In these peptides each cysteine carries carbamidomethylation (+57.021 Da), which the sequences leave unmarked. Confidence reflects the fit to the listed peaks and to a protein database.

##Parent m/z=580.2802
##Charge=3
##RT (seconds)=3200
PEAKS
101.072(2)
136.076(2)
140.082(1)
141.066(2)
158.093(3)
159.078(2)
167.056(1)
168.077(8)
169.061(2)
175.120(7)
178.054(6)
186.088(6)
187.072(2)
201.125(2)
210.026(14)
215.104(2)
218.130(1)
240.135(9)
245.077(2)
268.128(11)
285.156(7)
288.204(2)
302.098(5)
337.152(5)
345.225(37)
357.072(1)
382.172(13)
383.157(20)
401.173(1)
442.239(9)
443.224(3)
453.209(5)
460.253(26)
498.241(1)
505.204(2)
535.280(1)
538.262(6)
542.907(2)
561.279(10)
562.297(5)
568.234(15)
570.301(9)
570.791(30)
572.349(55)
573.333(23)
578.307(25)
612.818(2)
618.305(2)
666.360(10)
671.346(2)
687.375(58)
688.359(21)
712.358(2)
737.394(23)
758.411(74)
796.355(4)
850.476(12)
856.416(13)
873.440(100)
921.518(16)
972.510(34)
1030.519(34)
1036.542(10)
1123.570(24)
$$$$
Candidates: {"GAADEATSDALAKEYAR": "90%"}
Calculated mass: 1737.8170 Da
Error: +1.0 ppm
Share of listed intensity explained: 14%
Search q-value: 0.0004
From protein: Uncharacterized protein (CHLRE_13g581600v5, A8HTX7)
Residues: 220-236
Fragment annotation: y10 at 1123.570 | y6 at 737.394 | y8 at 921.518 | y7 at 850.476 | y9 at 1036.542 | y5 at 666.360 | y1 at 175.120 | y4 at 538.262 | y10²⁺ at 562.297 | y1-NH3 at 158.093 | imm. Y at 136.076 | y11²⁺ at 612.818 | a2 at 101.072
Likely interfering peptide: QGVDADINGLR (2+), giving b2 at 186.088 | b3 at 285.156 | y2 at 288.204 | y3 at 345.225 | y5 at 572.349 | y6 at 687.375 | y8 at 873.440 | y9 at 972.510

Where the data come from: This sample is of Chlamydomonas reinhardtii origin. Conditions of this sample: material: isolated lipid droplets; treatment: nitrogen starvation; genotype: wild type. Peptides were produced with trypsin as the protease. Mass spectrometer: Q Exactive HF.